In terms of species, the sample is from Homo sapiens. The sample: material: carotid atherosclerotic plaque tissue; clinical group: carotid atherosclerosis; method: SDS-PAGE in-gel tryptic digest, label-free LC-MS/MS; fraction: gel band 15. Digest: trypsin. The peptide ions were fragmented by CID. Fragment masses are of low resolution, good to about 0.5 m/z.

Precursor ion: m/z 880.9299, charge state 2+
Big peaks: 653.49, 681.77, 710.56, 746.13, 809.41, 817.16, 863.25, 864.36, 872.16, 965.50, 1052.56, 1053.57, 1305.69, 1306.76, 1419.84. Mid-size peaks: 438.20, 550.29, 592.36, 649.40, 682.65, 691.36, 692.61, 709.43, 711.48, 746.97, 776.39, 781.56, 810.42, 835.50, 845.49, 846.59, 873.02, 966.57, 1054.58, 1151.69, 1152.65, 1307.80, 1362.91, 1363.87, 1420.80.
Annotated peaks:
438.20,b(7)-H2O
550.29,y(4)
592.36,b(9)-H2O
649.40,y(5)
653.49,y(12)++
681.77,y(13)++
691.36,b(10)-H2O
709.43,b(10)
710.56,y(14)++
746.13,y(15)++
781.56,y(16)++
809.41,y(6)
810.42,y(6) 13C
817.16,y(17)++
835.50,b(12)-H2O
845.49,y(18)++
872.16,prec-H2O++
965.50,y(8)
966.57,y(8) 13C
1052.56,y(9)
1053.57,y(9) 13C
1151.69,y(10)
1305.69,y(12)
1306.76,y(12) 13C
1362.91,y(13)
1419.84,y(14)
1420.80,y(14) 13C
Best candidate: AGAAAGGPGVSGVC(+57.02)VC(+57.02)KSR
Assignment confidence: 0.99
Calculated monoisotopic mass: 1759.8458 Da; Precursor error: -0.3 ppm; Share of listed intensity explained: 76%; Cleavages seen: 13 of 18; Protein's organism: Homo sapiens; Order taken from the database: P8-G9, G12-V13, C16-R19